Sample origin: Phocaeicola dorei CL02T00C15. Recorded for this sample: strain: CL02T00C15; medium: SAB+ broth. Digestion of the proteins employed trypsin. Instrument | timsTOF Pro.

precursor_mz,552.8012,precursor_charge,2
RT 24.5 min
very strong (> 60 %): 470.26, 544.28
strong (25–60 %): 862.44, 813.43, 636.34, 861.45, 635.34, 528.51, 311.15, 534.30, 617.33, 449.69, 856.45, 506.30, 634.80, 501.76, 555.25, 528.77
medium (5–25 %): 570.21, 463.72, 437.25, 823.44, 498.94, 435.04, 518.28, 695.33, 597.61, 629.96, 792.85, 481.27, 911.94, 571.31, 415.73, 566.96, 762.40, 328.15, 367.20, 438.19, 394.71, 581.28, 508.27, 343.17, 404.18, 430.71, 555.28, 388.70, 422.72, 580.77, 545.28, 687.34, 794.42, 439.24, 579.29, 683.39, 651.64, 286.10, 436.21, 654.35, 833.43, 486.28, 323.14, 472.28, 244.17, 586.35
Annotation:
244.17  y2
404.18  b3-17
422.72  b7-17^2+
470.26  y4
506.30  a4
534.30  b4
544.28  precursor-17^2+
571.31  y5
617.33  b5-18
635.34  b5
813.43  y7
861.45  b7
Leading candidate: KYEITPEPK
Confidence: 95%
Lower-ranked matches: none
Modified residues: none
Formula: C51H81N11O16
Share of listed intensity explained: 29%
Cleavages seen: 4 of 8